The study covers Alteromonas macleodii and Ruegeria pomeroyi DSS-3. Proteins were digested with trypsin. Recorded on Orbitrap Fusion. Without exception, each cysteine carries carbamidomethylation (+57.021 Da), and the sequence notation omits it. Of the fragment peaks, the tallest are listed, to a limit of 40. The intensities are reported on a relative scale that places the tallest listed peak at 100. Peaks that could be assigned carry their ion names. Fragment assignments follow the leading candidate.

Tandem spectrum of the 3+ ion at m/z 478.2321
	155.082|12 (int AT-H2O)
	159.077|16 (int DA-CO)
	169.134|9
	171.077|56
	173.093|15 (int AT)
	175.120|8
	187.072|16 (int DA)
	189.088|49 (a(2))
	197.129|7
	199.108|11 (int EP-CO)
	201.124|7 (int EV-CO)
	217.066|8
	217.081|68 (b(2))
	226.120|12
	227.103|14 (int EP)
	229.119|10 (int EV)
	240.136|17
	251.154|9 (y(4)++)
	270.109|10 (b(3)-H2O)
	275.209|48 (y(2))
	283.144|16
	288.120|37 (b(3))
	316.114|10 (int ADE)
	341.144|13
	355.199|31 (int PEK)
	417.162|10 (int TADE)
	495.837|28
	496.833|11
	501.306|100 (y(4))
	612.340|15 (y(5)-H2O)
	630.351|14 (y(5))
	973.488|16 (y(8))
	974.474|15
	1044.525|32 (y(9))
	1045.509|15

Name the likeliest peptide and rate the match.
TDATADEVEPEKK
Estimated confidence: secure
Not ruled out: none

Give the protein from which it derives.
Flagellar protein FliL (fliL, Q5LWY8, Ruegeria pomeroyi), residues 2 to 14.

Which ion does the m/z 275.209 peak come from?
At m/z 275.209: y(2), corresponding to the last 2 residues (KK), charge 1+.